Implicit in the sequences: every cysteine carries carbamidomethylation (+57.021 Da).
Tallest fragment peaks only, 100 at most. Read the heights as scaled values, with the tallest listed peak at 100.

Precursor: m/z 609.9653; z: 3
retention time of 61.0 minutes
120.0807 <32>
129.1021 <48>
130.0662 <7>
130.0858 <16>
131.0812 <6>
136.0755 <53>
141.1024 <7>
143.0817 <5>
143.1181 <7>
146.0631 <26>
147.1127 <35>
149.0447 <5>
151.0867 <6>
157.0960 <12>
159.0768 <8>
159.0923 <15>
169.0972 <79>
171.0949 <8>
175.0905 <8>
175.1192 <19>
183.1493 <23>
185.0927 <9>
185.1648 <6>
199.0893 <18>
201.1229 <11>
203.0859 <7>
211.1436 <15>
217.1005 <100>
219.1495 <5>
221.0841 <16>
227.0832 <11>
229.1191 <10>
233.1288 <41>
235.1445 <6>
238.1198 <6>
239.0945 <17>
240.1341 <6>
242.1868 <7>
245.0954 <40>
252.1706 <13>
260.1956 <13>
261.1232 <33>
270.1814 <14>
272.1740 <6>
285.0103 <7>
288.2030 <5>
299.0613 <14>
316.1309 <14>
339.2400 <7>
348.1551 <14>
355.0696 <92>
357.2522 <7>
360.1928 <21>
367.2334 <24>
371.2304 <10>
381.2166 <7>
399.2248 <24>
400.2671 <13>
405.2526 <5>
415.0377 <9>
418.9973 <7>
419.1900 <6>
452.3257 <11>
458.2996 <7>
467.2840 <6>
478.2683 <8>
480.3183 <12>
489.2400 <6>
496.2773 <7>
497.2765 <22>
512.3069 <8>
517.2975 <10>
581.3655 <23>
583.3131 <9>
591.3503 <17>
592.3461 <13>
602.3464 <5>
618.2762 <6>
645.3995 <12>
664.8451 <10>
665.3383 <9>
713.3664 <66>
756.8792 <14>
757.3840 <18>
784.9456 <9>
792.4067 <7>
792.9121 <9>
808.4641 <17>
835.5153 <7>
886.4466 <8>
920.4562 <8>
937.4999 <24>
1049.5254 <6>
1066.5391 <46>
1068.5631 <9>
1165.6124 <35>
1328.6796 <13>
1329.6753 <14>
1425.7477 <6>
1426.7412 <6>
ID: [+26.0157]-AM[+15.9949]ASPYVEEYKEQLK
Estimated probability: 0.85
Modified residues: an acetaldehyde adduct on the N-terminus and oxidation on M2
Calculated mass: 1826.8761 Da
Backbone bonds with an ion: 12 of 14
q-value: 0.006
Order taken from the database: A1-M2, E12-Q13
Fragment assignments: y1 (147.1127) | y2 (260.1956) | y4 (517.2975) | y5 (645.3995) | y6 (808.4641) | y7 (937.4999) | y8 (1066.5391) | y9 (1165.6124) | y9²⁺ (583.3131) | y10 (1328.6796) | y10²⁺ (664.8451) | y11 (1425.7477) | y11²⁺ (713.3664) | y12²⁺ (756.8792) | y13²⁺ (792.4067) | b2 (245.0954) | b3 (316.1309) | y1-H2O (129.1021) | y1-NH3 (130.0858) | y2-H2O (242.1868) | y3-NH3 (371.2304) | y7-NH3 (920.4562) | y8-NH3 (1049.5254) | b2-H2O (227.0832) | a2 (217.1005) | SPY internal (348.1551) | PYV internal (360.1928) | ASPY internal (419.1900) | PYVEE internal (618.2762) | imm. Y (136.0755) | y12²⁺ 13C (757.3840) | y13²⁺ 13C (792.9121) | y10 13C (1329.6753) | y11 13C (1426.7412)

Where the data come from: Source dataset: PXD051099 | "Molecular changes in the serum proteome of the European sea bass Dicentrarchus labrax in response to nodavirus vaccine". The sample was sourced from Dicentrarchus labrax. Sample details: material: blood serum. The peptides result from digestion with trypsin. Mass spectrometer: Orbitrap Exploris 480.